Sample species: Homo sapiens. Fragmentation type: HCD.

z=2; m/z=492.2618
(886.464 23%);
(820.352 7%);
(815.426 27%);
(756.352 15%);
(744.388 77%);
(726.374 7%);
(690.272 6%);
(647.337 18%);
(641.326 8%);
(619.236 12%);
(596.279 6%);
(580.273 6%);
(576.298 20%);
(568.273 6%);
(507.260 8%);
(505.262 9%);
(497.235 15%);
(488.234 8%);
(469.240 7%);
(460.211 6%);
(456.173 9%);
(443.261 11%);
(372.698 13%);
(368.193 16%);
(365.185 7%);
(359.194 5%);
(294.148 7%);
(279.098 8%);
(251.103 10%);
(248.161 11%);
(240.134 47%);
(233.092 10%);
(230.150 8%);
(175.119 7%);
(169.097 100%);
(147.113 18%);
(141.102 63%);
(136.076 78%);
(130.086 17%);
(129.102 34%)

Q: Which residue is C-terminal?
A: K, that is, lysine.

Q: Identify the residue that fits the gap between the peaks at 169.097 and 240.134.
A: Gap of 71.037 observed, consistent with residue mass 71.037 for alanine (A).

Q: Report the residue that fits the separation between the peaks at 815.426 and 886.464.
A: Gap of 71.038 observed, consistent with residue mass 71.037 for alanine (A).

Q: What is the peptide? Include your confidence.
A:
1. PAAPAAQETK (very strong, 99%)

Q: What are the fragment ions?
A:
129.102  y1-18
130.086  y1-17
141.102  a2
147.113  y1
169.097  b2
230.150  y2-18
240.134  b3
248.161  y2
359.194  y3-18
368.193  int. PAAQ
372.698  y7^2
488.234  y4-17
497.235  int. PAAQE
505.262  y4
576.298  y5
647.337  y6
726.374  y7-18
744.388  y7
815.426  y8
886.464  y9

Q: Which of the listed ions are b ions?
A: b2 and b3.

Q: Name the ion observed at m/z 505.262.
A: m/z 505.262 is due to y4, that is, the last 4 residues (QETK), charge 1+.

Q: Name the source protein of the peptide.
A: Brain acid soluble protein 1 (BASP1, P80723), residues 154 to 163.

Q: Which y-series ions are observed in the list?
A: y1, y2, y4, y5, y6, y7, y8 and y9.